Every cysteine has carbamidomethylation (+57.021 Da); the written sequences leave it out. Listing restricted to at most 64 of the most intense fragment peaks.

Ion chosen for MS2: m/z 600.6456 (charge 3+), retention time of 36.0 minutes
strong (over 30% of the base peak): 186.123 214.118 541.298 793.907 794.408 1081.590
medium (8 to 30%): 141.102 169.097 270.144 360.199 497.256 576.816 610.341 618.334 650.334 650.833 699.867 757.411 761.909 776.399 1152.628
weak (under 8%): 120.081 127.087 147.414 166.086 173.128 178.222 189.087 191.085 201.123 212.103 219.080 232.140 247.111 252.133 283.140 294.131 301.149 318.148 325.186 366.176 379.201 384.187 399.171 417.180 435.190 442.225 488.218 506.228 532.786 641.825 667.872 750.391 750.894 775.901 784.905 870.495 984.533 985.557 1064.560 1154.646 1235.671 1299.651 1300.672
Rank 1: NVSTVM[+15.9949]APNLFLHQGR (0.99)
Modifications: oxidation on M6; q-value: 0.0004
Marked peaks: 186.123 -> a2; 1081.590 -> y9; 541.298 -> y9(2+); 794.408 -> y14(2+)+i; 214.118 -> b2; 793.907 -> y14(2+); 650.833 -> y11(2+)+i; 650.334 -> y11(2+); 497.256 -> y4; 757.411 -> y6; 576.816 -> y10(2+); 1152.628 -> y10; 610.341 -> y5; 699.867 -> y12(2+); 761.909 -> y14-64(2+); 169.097 -> int(AP); 141.102 -> int(AP-28); 360.199 -> y3; 618.334 -> y11-64(2+); 750.894 -> y13(2+)+i; 870.495 -> y7; 435.190 -> int(STVM[+15.9949]); 232.140 -> y2; 219.080 -> int(M[+15.9949]A); 191.085 -> int(M[+15.9949]A-28); 247.111 -> int(VM[+15.9949]); 750.391 -> y13(2+); 384.187 -> b4-18; 120.081 -> immonium F; 212.103 -> int(PN); 984.533 -> y8; 667.872 -> y12-64(2+); 318.148 -> int(VM[+15.9949]A); 201.123 -> int(TV); 1300.672 -> y11+i; 325.186 -> int(PNL); 283.140 -> b3-18; 1235.671 -> y11-64; 532.786 -> y9-17(2+); 173.128 -> int(TV-28); 1064.560 -> y9-17; 301.149 -> b3; 189.087 -> int(ST); 1299.651 -> y11; 641.825 -> y11-17(2+)

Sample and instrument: The spectra come from Orbitrap Fusion ETD, and fragmentation was by HCD. No biological sample was used; the peptides were synthesised.